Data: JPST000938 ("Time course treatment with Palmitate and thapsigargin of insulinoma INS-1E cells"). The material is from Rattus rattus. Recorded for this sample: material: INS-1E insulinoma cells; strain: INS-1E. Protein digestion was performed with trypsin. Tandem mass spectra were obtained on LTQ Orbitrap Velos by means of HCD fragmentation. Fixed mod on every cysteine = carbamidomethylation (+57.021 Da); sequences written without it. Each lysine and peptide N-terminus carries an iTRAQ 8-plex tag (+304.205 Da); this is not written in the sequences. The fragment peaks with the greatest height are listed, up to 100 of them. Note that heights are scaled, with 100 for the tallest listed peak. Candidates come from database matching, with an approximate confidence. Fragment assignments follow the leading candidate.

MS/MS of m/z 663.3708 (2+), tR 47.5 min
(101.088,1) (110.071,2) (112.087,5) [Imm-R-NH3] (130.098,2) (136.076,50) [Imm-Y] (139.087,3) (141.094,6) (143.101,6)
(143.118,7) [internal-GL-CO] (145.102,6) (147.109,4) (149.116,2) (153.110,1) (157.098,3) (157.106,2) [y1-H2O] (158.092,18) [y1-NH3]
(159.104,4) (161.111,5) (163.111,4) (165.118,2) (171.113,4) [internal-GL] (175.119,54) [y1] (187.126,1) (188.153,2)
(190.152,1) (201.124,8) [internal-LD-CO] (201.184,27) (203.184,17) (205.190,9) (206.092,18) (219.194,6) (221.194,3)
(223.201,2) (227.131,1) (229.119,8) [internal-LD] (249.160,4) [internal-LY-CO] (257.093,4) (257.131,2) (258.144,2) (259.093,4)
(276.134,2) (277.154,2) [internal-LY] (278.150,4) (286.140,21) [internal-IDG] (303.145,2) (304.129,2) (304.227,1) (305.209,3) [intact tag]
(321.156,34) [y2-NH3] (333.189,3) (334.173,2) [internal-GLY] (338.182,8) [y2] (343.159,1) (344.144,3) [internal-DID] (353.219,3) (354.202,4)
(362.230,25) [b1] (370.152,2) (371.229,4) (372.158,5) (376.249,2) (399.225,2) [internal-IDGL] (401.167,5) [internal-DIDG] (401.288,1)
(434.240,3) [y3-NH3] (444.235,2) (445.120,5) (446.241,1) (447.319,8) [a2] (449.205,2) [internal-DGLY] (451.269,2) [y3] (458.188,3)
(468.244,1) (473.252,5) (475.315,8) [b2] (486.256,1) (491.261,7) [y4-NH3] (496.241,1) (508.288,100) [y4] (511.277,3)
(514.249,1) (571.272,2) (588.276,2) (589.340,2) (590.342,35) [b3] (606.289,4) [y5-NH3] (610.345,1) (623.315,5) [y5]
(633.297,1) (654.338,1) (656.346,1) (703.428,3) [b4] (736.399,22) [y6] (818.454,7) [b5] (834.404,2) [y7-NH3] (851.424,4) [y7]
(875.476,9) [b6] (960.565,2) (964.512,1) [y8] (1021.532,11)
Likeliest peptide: GLDIDGLYR (confident)
PTMs: only the fixed ones
Formula: C52[13C]7H96N15[15N]O18
Calculated mass: 1324.7294 Da
Intensity explained: 67%
Cleavages seen: 8 of 8
From protein: Rho GTPase-activating protein 27 (Arhgap27, Q6TLK4)
Order not shown by the fragments: none